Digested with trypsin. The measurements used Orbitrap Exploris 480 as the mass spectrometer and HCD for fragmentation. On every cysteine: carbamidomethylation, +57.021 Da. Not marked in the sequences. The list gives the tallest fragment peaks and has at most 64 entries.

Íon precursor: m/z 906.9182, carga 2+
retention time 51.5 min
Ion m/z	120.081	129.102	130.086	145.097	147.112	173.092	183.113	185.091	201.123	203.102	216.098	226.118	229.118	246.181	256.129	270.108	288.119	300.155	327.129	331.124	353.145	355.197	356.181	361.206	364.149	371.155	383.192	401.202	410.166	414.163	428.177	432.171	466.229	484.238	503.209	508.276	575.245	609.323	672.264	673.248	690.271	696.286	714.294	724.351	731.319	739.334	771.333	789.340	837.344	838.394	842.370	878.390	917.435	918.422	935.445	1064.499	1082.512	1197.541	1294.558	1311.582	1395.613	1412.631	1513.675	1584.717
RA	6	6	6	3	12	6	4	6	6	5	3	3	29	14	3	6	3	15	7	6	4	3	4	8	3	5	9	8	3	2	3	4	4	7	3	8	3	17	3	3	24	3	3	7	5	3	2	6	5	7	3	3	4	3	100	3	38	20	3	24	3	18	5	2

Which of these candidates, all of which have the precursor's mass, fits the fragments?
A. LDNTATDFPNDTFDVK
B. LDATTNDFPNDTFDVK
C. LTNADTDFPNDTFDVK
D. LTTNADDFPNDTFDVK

Best fit: B
Matched b and y ions stand at 14 for A, 19 for B, 12 for C and 12 for D.

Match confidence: 0.99
Peak labels: 120.081 [immonium F]; 129.102 [y1-18]; 130.086 [y1-17]; 145.097 [AT-28 internal]; 147.112 [y1]; 173.092 [AT internal]; 185.091 [TT-18 internal]; 201.123 [a2]; 203.102 [TT internal]; 216.098 [TN internal]; 229.118 [b2]; 246.181 [y2]; 270.108 [DAT-18 internal]; 288.119 [DAT internal]; 300.155 [b3]; 327.129 [PND internal]; 331.124 [TND internal]; 361.206 [y3]; 364.149 [DTF internal]; 383.192 [b4-18]; 401.202 [b4]; 428.177 [PNDT internal]; 432.171 [TTND internal]; 484.238 [b5-18]; 508.276 [y4]; 575.245 [PNDTF internal]; 609.323 [y5]; 690.271 [PNDTFD internal]; 714.294 [b7-17]; 724.351 [y6]; 731.319 [b7]; 838.394 [y7]; 878.390 [b8]; 917.435 [y8-18]; 918.422 [y8-17]; 935.445 [y8]; 1064.499 [y9-18]; 1082.512 [y9]; 1197.541 [y10]; 1294.558 [y11-17]; 1311.582 [y11]; 1395.613 [y12-17]; 1412.631 [y12]; 1513.675 [y13]; 1584.717 [y14]